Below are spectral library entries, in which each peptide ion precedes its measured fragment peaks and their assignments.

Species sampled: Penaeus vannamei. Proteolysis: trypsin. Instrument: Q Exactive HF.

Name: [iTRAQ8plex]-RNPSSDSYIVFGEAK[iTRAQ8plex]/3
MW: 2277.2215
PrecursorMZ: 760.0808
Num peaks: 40
110.07 65
136.08 65 Y immonium
141.09 57
143.10 26
145.10 45
147.11 45
158.08 50
159.10 30
160.09 49
163.10 26
163.11 37
175.12 100
201.18 87
203.18 51
205.19 24
219.19 78
221.19 51
246.14 72
253.08 39
305.21 47
323.22 41
418.29 87
423.23 24
451.31 56 y1
481.25 22 b6(2+)
502.82 26
507.80 50
524.77 50 b7(2+)
564.34 28
581.36 22
592.30 33
597.30 24 b8-H2O(2+)
606.30 65 b8(2+)
662.84 43 b9(2+)
708.42 40 y4
710.40 67
855.49 26 y5
1061.50 31
1213.57 50
1214.61 32
Posterior probability: 0.99

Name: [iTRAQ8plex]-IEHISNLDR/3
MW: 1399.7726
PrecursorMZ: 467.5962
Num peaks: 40
110.07 100 H immonium
133.06 10
136.08 9
141.09 11
143.10 17
145.10 23
153.11 19
157.10 9
158.08 10
159.10 11
160.09 32
163.10 10
163.11 20
174.13 9
175.12 58 y1
199.18 27
201.18 31
203.18 10
219.19 30
221.19 9
227.18 13
253.08 14
288.20 19
305.21 27
342.70 43 b3(2+)
418.29 45 b1
451.31 50
490.29 11
517.27 10 y4
519.34 12 a2
547.34 58 b2
590.34 9
604.30 65 y5
631.38 12
648.38 10
672.39 9
684.40 12 b3
690.41 10
708.42 13
717.39 32 y6
Posterior probability: 0.99